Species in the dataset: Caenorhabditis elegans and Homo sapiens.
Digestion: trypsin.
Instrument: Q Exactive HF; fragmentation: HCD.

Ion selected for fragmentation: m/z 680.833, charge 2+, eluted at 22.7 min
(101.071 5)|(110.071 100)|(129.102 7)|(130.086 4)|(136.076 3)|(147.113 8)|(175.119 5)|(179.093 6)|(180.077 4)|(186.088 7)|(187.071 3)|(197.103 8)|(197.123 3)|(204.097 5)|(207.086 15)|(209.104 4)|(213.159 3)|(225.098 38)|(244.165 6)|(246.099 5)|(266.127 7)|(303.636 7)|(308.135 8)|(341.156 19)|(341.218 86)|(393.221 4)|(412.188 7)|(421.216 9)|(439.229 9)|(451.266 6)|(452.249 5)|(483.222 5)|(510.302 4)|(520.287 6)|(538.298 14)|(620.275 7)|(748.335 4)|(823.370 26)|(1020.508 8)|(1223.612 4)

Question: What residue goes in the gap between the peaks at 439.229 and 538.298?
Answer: Gap: 99.069 | Match: valine (V) | Residue mass: 99.068

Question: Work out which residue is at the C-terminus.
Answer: It is glycine (G).

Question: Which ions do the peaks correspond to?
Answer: Q immonium at 101.07 | H immonium at 110.07 | y2-H2O at 186.09 | y2-NH3 at 187.07 | a2 at 197.10 | y2 at 204.10 | b2-H2O at 207.09 | int. AH at 209.10 | int. IV at 213.16 | b2 at 225.10 | b3-H2O at 308.14 | y3 at 341.16 | y4 at 412.19 | b4-H2O at 421.22 | b4 at 439.23 | a5 at 510.30 | b5-H2O at 520.29 | b5 at 538.30 | int. PENAAH at 620.28 | y8 at 823.37 | b10 at 1020.51 | y12 at 1223.61

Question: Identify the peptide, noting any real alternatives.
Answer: HSTIVPENAAHQG
Chance of being right: 99%

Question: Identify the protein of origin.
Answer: Endoribonuclease Dicer (DICER1, Q9UPY3, Homo sapiens), residues 1124 to 1136.